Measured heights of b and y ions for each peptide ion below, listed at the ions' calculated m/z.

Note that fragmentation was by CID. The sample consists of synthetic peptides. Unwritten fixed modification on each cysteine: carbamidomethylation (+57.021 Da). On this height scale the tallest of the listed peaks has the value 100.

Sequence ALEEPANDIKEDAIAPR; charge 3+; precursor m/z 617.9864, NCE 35
<pre>
(175.119 1) [y1]
(185.128 4) [b2]
(228.650 1) [y4^2]
(264.169 1) [y5^2]
(272.172 1) [y2]
(314.171 3) [b3]
(321.682 1) [y6^2]
(343.209 7) [y3]
(386.203 1) [y7^2]
(443.214 9) [b4]
(450.251 3) [y8^2]
(456.293 8) [y4]
(506.793 6) [y9^2]
(527.330 4) [y5]
(540.266 1) [b5]
(541.280 1) [b10^2]
(564.306 2) [y10^2]
(605.801 1) [b11^2]
(611.304 1) [b6]
(642.357 1) [y6]
(656.846 2) [y12^2]
(663.315 4) [b12^2]
(698.833 3) [b13^2]
(705.373 73) [y13^2]
(725.346 1) [b7]
(755.375 4) [b14^2]
(769.894 34) [y14^2]
(771.400 6) [y7]
(790.894 1) [b15^2]
(834.415 100) [y15^2]
(839.420 1) [b16^2]
(840.373 2) [b8]
(890.957 1) [y16^2]
(899.495 1) [y8]
(953.457 1) [b9]
(1012.579 1) [y9]
(1081.552 1) [b10]
(1127.605 1) [y10]
(1210.595 1) [b11]
(1325.622 1) [b12]
(1396.659 1) [b13]
</pre>

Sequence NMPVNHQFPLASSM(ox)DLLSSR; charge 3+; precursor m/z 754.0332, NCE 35
<pre>
(246.091 2) [b2]
(262.151 2) [y2]
(288.179 4) [y5^2]
(343.143 1) [b3]
(347.160 1) [b6^2]
(349.183 15) [y3]
(411.190 1) [b7^2]
(419.210 1) [y7^2]
(442.212 1) [b4]
(462.267 16) [y4]
(484.724 2) [b8^2]
(506.242 4) [y9^2]
(533.250 5) [b9^2]
(541.761 4) [y10^2]
(556.255 1) [b5]
(589.792 16) [b10^2]
(625.311 29) [b11^2]
(646.829 36) [y12^2]
(668.827 10) [b12^2]
(690.378 13) [y6]
(693.314 3) [b6]
(712.343 7) [b13^2]
(720.364 4) [y13^2]
(784.393 2) [y14^2]
(785.861 4) [b14^2]
(821.372 2) [b7]
(837.413 10) [y7]
(843.374 4) [b15^2]
(852.922 1) [y15^2]
(899.916 10) [b16^2]
(909.944 1) [y16^2]
(924.445 14) [y8]
(956.458 31) [b17^2]
(959.478 2) [y17^2]
(968.441 20) [b8]
(1008.004 100) [y18^2]
(1011.478 27) [y9]
(1065.493 4) [b9]
(1073.525 2) [y19^2]
(1082.515 11) [y10]
(1178.578 4) [b10]
(1195.599 2) [y11]
(1249.615 4) [b11]
(1292.651 3) [y12]
(1336.647 1) [b12]
(1439.720 1) [y13]
</pre>

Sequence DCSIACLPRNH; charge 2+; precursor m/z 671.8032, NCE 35
<pre>
(270.120 3) [y2]
(276.065 7) [b2]
(363.097 9) [b3]
(426.221 5) [y3]
(434.216 3) [y7^2]
(476.181 4) [b4]
(490.758 7) [y8^2]
(523.274 100) [y4]
(534.274 12) [y9^2]
(537.247 1) [b9^2]
(547.218 9) [b5]
(594.268 4) [b10^2]
(614.290 43) [y10^2]
(636.358 41) [y5]
(707.249 7) [b6]
(796.388 56) [y6]
(820.333 15) [b7]
(867.425 78) [y7]
(917.386 1) [b8]
(980.509 11) [y8]
(1067.542 11) [y9]
(1073.487 6) [b9]
(1187.530 17) [b10]
(1227.572 1) [y10]
</pre>

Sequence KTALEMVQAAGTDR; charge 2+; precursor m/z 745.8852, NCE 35
<pre>
(230.150 5) [b2]
(290.146 4) [y2]
(301.187 4) [b3]
(359.678 4) [y7^2]
(387.215 4) [b7^2]
(391.194 7) [y3]
(409.212 4) [y8^2]
(414.271 17) [b4]
(448.215 44) [y4]
(451.244 7) [b8^2]
(519.252 47) [y5]
(522.281 3) [b10^2]
(539.253 3) [y10^2]
(543.314 19) [b5]
(550.792 6) [b11^2]
(590.289 70) [y6]
(601.316 14) [b12^2]
(631.314 18) [y12^2]
(674.354 25) [b6]
(718.348 100) [y7]
(773.423 27) [b7]
(817.416 71) [y8]
(901.481 24) [b8]
(948.457 97) [y9]
(972.518 26) [b9]
(1043.555 23) [b10]
(1077.499 77) [y10]
(1100.577 7) [b11]
(1190.583 28) [y11]
(1201.625 4) [b12]
(1261.620 49) [y12]
(1316.651 19) [b13]
(1362.668 43) [y13]
</pre>

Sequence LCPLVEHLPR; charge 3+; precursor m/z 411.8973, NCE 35
<pre>
(175.119 1) [y1]
(261.661 1) [y4^2]
(272.172 1) [y2]
(274.122 13) [b2]
(326.182 1) [y5^2]
(371.175 1) [b3]
(375.716 1) [y6^2]
(385.256 1) [y3]
(425.218 1) [b7^2]
(432.259 1) [y7^2]
(480.785 100) [y8^2]
(484.259 1) [b4]
(522.315 1) [y4]
(530.286 1) [b9^2]
(560.800 3) [y9^2]
(583.327 1) [b5]
(651.357 1) [y5]
(712.370 1) [b6]
(750.426 1) [y6]
(849.429 1) [b7]
(863.510 1) [y7]
</pre>

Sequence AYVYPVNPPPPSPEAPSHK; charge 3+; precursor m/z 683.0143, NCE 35
<pre>
(234.632 1) [y4^2]
(235.108 10) [b2]
(270.150 1) [y5^2]
(284.172 1) [y2]
(334.176 14) [b3]
(383.198 3) [y7^2]
(468.257 1) [y4]
(475.241 1) [y9^2]
(497.239 8) [b4]
(523.767 2) [y10^2]
(539.294 1) [y5]
(572.293 7) [y11^2]
(594.292 1) [b5]
(620.820 32) [y12^2]
(668.336 1) [y6]
(693.361 1) [b6]
(727.375 2) [y14^2]
(765.389 2) [y7]
(775.902 100) [y15^2]
(807.404 8) [b7]
(852.421 1) [y8]
(904.456 1) [b8]
(949.474 2) [y9]
(950.965 1) [b18^2]
(1001.509 1) [b9]
(1046.526 1) [y10]
(1098.562 1) [b10]
(1143.579 1) [y11]
(1240.632 1) [y12]
(1282.647 1) [b12]
(1354.675 1) [y13]
(1508.742 1) [b14]
(1579.779 1) [b15]
</pre>

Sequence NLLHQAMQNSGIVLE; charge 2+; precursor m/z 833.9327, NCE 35
<pre>
(228.134 1) [b2]
(261.145 5) [y2]
(341.218 1) [b3]
(360.213 10) [y3]
(468.740 1) [b8^2]
(473.297 1) [y4]
(478.277 2) [b4]
(530.318 2) [y5]
(569.277 3) [b10^2]
(597.788 12) [b11^2]
(606.336 3) [b5]
(617.350 5) [y6]
(654.330 36) [b12^2]
(677.373 8) [b6]
(703.864 100) [b13^2]
(720.369 4) [y13^2]
(731.393 8) [y7]
(760.406 72) [b14^2]
(776.911 3) [y14^2]
(808.413 13) [b7]
(859.452 5) [y8]
(936.472 12) [b8]
(990.492 4) [y9]
(1050.515 10) [b9]
(1061.530 1) [y10]
(1137.547 6) [b10]
(1189.588 2) [y11]
(1194.568 4) [b11]
(1307.652 33) [b12]
(1326.647 2) [y12]
(1406.721 12) [b13]
(1439.731 1) [y13]
(1519.805 1) [b14]
</pre>

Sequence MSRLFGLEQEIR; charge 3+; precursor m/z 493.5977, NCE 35
<pre>
(144.605 1) [y2^2]
(175.119 4) [y1]
(244.636 1) [b4^2]
(318.170 1) [b5^2]
(394.219 7) [y6^2]
(488.265 1) [b4]
(545.304 75) [y4]
(596.295 10) [b10^2]
(630.857 6) [y10^2]
(635.333 11) [b5]
(652.837 3) [b11^2]
(674.347 100) [y5]
(674.373 100) [y11^2]
(692.355 14) [b6]
(787.431 5) [y6]
(805.439 26) [b7]
(844.452 5) [y7]
(934.482 8) [b8]
(991.521 1) [y8]
(1062.540 1) [b9]
(1104.605 1) [y9]
(1191.583 1) [b10]
</pre>

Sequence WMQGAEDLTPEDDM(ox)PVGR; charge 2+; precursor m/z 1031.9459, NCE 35
<pre>
(318.127 1) [b2]
(331.209 1) [y3]
(428.262 21) [y4]
(446.186 6) [b3]
(503.207 3) [b4]
(516.227 1) [y9^2]
(574.244 5) [b5]
(575.297 32) [y5]
(623.293 1) [y11^2]
(690.324 27) [y6]
(703.287 8) [b6]
(745.327 5) [y13^2]
(780.846 1) [y14^2]
(805.351 17) [y7]
(809.357 1) [y15^2]
(818.314 16) [b7]
(873.386 31) [y16^2]
(931.398 33) [b8]
(934.393 6) [y8]
(938.906 3) [y17^2]
(1031.446 1) [y9]
(1129.498 1) [b10]
(1132.494 100) [y10]
(1245.578 26) [y11]
(1258.541 5) [b11]
(1360.605 32) [y12]
(1373.568 10) [b12]
(1488.595 11) [b13]
(1489.647 29) [y13]
(1560.685 5) [y14]
(1617.706 23) [y15]
(1635.630 9) [b14]
(1732.683 1) [b15]
(1745.765 1) [y16]
(1831.751 8) [b16]
(1888.773 2) [b17]
</pre>

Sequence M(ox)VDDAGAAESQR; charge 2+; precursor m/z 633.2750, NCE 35
<pre>
(247.111 14) [b2]
(303.178 7) [y2]
(331.167 1) [y6^2]
(362.138 15) [b3]
(390.210 45) [y3]
(395.196 1) [y8^2]
(477.165 20) [b4]
(510.223 1) [y10^2]
(519.252 43) [y4]
(548.202 42) [b5]
(559.757 3) [y11^2]
(590.289 75) [y5]
(605.224 27) [b6]
(661.326 22) [y6]
(676.261 33) [b7]
(718.348 100) [y7]
(747.298 22) [b8]
(789.385 34) [y8]
(876.340 28) [b9]
(904.412 30) [y9]
(963.372 5) [b10]
(1019.439 72) [y10]
(1091.431 6) [b11]
(1118.507 2) [y11]
</pre>

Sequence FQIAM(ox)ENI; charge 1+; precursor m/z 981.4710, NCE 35
<pre>
(276.134 1) [b2]
(375.187 5) [y3]
(389.218 6) [b3]
(460.255 9) [b4]
(522.223 34) [y4]
(593.260 45) [y5]
(607.291 39) [b5]
(706.344 71) [y6]
(736.333 78) [b6]
(834.403 8) [y7]
(850.376 100) [b7]
</pre>